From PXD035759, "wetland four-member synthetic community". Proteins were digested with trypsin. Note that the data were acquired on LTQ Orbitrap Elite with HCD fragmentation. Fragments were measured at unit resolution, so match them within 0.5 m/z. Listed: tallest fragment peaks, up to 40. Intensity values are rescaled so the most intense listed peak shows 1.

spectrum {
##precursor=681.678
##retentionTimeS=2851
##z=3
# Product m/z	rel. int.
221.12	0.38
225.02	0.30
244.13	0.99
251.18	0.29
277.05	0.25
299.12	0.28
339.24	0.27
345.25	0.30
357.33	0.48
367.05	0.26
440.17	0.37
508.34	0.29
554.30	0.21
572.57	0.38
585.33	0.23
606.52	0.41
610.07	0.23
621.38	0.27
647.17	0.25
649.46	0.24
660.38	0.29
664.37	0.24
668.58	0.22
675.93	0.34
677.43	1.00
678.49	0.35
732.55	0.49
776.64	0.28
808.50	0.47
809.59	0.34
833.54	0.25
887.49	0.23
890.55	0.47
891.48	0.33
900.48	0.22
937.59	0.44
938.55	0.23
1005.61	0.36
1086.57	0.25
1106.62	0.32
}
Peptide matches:
1) LHQLNAMETDGTFEVLPK, 99%
PTMs: none; Calculated mass: 2042.0143 Da; Explained intensity: 62%; Cleavages seen: 12 of 17; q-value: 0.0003; Organism: Ruminiclostridium cellulolyticum; Precursor neutral mass: 2042.012 Da; Stretches of unproven order: L1-H2, Q3-L4, N5-A6, E14-V15, P17-K18
Fragment matches: y2 244.13; b2 251.18; b6++ or y3-H2O 339.24; y3 357.33; y6++ 367.05; y5 585.33; a6 649.46; b6-NH3 660.38; precursor-H2O+++ 675.93; b6 677.43; b6 isotope 678.49; y6 732.55; y14++ 776.64; b7 808.50; y7 833.54; y8 890.55; y8 isotope 891.48; b16++ 900.48; b8 937.59; b8 isotope 938.55; y9 1005.61; y10 1106.62